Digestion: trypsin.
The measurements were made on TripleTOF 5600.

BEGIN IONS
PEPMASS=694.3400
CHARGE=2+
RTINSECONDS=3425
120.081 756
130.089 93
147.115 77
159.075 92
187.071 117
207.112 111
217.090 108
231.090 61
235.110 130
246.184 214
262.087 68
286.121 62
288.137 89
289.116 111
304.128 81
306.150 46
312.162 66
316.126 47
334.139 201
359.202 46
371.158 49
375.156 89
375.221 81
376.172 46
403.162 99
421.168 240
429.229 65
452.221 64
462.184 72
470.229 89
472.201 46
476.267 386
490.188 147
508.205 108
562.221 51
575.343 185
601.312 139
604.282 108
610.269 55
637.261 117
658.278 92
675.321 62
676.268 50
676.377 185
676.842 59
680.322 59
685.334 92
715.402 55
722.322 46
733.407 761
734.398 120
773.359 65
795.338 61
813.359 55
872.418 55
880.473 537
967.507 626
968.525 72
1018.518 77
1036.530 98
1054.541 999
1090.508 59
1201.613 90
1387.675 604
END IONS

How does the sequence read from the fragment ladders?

Precursor record: m/z 694.3400 | charge 2+ | neutral mass 1386.665 Da.

The y ions, taken from the C-terminus, build up from water plus a proton (19.018):
y1 147.115: +128.097 = K
y2 246.184: +99.069 = V
y3 375.221: +129.037 = E
y4 476.267: +101.046 = T
y5 575.343: +99.076 = V
y6 676.377: +101.034 = T
y7 733.407: +57.030 = G
y8 880.473: +147.066 = F
y9 967.507: +87.034 = S
y10 1054.541: +87.034 = S
y11 1201.613: +147.072 = F
MH+ exceeds the last y ion by 186.06, corresponding to perhaps W, or A + D, or E + G (order unknown)

Start at 1.007 (a proton) and follow the b series from the N-terminus:
b? 187.071: +186.064 = perhaps W, or A + D, or E + G (order unknown)
b? 334.139: +147.068 = F
b? 421.168: +87.029 = S
b? 508.205: +87.037 = S

That gives [gap 186.064]FSSFGTVTEVK; these steps do not settle the rest.

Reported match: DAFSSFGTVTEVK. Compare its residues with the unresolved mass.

DA weighs 186.064, for the gap of 186.064.
Calculated mass 1386.667 Da; observed 1386.665 Da.

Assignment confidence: very high, 99%
Peaks accounted for: 120.081 F immonium, 147.115 y1, 159.075 a2, 187.071 b2, 246.184 y2, 306.150 a3, 316.126 b3-H2O, 334.139 b3, 375.221 y3, 403.162 b4-H2O, 421.168 b4, 476.267 y4, 490.188 b5-H2O, 508.205 b5, 575.343 y5, 601.312 y11++, 637.261 b6-H2O, 676.377 y6, 685.334 precursor-H2O++, 715.402 y7-H2O, 733.407 y7, 795.338 b8-H2O, 880.473 y8, 967.507 y9, 1036.530 y10-H2O, 1054.541 y10, 1201.613 y11, 1387.675 precursor